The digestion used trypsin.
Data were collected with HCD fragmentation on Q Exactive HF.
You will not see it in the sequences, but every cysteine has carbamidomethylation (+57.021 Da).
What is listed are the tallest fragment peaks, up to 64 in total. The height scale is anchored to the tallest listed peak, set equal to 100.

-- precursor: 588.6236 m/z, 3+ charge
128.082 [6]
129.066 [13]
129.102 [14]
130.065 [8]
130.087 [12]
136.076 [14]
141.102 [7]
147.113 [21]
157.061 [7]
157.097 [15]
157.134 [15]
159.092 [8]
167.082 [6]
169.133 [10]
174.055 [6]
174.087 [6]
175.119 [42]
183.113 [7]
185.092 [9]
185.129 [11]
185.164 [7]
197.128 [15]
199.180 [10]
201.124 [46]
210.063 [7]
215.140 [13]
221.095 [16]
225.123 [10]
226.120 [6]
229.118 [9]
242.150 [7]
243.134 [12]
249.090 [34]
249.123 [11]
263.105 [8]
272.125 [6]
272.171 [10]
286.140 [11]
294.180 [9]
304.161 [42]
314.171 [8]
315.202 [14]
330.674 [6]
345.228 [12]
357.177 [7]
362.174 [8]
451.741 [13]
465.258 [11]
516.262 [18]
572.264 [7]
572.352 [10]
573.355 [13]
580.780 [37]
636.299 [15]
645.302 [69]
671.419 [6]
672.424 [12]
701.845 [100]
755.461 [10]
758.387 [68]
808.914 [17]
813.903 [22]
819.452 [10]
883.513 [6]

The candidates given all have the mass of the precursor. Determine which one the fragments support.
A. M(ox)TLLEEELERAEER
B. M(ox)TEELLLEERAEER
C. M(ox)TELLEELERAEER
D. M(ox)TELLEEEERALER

Option A: M(ox)TLLEEELERAEER.

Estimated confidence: 0.99
Fragment assignments: {"701.845": "y11++", "645.302": "y10++", "758.387": "y12++", "304.161": "y2", "175.119": "y1", "580.780": "y9++", "249.090": "b2", "516.262": "y8++", "808.914": "y13++", "221.095": "a2", "197.128": "internal TL-H2O", "636.299": "y10-H2O++", "215.140": "internal TL", "451.741": "y7++", "243.134": "internal LE", "225.123": "internal LE-H2O", "185.092": "b2-CH4SO", "362.174": "b3", "572.264": "y9-NH3++", "330.674": "y5++"}